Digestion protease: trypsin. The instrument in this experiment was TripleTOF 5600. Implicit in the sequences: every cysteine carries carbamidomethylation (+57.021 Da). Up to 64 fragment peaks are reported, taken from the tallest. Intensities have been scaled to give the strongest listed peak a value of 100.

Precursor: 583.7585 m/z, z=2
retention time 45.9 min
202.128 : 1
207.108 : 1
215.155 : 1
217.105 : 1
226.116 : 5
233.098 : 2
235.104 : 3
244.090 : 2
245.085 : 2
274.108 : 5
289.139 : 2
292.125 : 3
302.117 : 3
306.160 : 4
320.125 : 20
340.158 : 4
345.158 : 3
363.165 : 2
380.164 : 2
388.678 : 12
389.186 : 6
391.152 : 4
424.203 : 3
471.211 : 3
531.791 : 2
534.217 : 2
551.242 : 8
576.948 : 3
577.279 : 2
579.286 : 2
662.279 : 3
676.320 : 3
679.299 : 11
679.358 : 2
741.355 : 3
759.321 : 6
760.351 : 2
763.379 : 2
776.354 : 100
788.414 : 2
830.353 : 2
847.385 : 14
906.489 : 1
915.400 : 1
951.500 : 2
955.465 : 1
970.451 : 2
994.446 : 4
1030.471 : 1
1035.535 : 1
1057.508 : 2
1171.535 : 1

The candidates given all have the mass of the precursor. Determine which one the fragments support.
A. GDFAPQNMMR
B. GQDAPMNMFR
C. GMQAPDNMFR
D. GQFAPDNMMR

It's A: GDFAPQNMMR. Matches among the b and y ions: 10 for A, 0 for B, 0 for C and 2 for D.

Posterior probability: 99%
Interpreted peaks: 226.116: PQ internal; 292.125: a3; 302.117: b3-H2O; 306.160: y2; 320.125: b3; 340.158: y5++; 380.164: y6-NH3++; 388.678: y6++; 424.203: y7++; 534.217: y4-NH3; 551.242: y4; 662.279: y5-NH3; 679.299: y5; 759.321: y6-NH3; 776.354: y6; 830.353: y7-NH3; 847.385: y7; 994.446: y8